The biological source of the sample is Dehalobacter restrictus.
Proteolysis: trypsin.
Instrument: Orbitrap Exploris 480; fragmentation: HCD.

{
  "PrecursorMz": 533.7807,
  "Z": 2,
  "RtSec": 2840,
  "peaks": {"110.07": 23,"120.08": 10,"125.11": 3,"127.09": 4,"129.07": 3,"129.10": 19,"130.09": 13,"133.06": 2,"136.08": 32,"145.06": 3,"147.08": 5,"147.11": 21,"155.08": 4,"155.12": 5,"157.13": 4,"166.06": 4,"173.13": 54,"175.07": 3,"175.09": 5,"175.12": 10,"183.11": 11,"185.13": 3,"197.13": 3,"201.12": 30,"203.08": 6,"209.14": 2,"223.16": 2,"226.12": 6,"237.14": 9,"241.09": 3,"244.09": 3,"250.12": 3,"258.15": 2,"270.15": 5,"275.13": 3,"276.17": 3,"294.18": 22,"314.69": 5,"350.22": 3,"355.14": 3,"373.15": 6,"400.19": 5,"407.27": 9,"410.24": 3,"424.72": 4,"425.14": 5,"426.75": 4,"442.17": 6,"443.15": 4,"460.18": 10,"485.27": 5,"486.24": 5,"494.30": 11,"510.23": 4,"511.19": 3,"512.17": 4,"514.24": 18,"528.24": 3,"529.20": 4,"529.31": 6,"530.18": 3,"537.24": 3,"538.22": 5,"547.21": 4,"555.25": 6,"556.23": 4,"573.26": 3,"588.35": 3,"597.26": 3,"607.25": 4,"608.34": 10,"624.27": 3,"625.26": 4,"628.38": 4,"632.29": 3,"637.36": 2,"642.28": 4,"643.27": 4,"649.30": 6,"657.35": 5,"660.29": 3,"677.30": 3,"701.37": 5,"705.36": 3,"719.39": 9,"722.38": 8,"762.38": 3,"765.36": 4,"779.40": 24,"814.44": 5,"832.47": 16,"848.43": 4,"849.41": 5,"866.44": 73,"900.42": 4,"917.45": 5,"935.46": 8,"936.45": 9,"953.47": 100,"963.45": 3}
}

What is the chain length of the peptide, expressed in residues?
It has 10 residues.

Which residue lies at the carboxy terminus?
K, that is, lysine.

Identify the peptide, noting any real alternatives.
ISSGNNSIFK
Posterior probability: 99%
Alternative assignments: none

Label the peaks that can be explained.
{"120.08": "immonium F", "129.10": "y1-H2O+", "130.09": "y1-NH3+", "145.06": "int(SG)", "147.08": "int(SS-CO)", "147.11": "y1+", "173.13": "a2+", "175.07": "int(SS)", "183.11": "b2-H2O+", "201.12": "b2+", "270.15": "b3-H2O+", "276.17": "y2-H2O+", "294.18": "y2+", "373.15": "int(SGNN)", "407.27": "y3+", "424.72": "y8-H2O++", "494.30": "y4+", "555.25": "b6-H2O+", "556.23": "b6-NH3+", "573.26": "b6+", "608.34": "y5+", "642.28": "b7-H2O+", "643.27": "b7-NH3+", "660.29": "b7+", "705.36": "y6-NH3+", "722.38": "y6+", "762.38": "y7-NH3+", "779.40": "y7+", "848.43": "y8-H2O+", "849.41": "y8-NH3+", "866.44": "y8+", "935.46": "y9-H2O+", "936.45": "y9-NH3+", "953.47": "y9+"}

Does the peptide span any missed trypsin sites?
No site was missed.